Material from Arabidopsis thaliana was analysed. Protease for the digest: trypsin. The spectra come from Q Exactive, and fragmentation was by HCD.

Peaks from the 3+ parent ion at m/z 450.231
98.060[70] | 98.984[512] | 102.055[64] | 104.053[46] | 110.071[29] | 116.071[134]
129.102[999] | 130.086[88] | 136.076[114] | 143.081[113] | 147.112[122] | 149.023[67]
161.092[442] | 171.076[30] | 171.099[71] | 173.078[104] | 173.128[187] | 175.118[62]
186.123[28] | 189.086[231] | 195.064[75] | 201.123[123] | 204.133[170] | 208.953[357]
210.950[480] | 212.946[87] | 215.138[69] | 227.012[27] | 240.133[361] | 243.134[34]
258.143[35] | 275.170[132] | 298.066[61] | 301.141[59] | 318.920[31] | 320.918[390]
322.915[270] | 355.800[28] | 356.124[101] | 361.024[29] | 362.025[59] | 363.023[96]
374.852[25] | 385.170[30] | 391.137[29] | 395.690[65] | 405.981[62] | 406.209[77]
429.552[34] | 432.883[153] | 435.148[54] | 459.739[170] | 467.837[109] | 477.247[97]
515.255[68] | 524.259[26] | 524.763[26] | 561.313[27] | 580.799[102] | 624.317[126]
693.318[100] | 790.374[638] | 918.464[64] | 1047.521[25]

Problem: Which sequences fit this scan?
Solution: TSLEKPSEAMAGK - very high

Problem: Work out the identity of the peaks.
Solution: 102.06 immonium E, 104.05 immonium M, 129.10 y1-H2O, 130.09 y1-NH3, 147.11 y1, 161.09 a2, 171.08 b2-H2O, 186.12 y2-H2O, 189.09 b2, 204.13 y2, 258.14 y3-NH3, 275.17 y3, 385.17 internal PSEA, 395.69 y8^2+, 406.21 y4, 459.74 y9^2+, 477.25 y5, 515.26 y10-H2O^2+, 524.26 y10^2+, 524.76 y10^2+ iso1, 580.80 y11^2+, 624.32 y12^2+, 693.32 y7, 790.37 y8, 918.46 y9

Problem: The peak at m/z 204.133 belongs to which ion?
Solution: The peak at m/z 204.133 is the ion y2, which here means the last 2 residues (GK), charge 1+.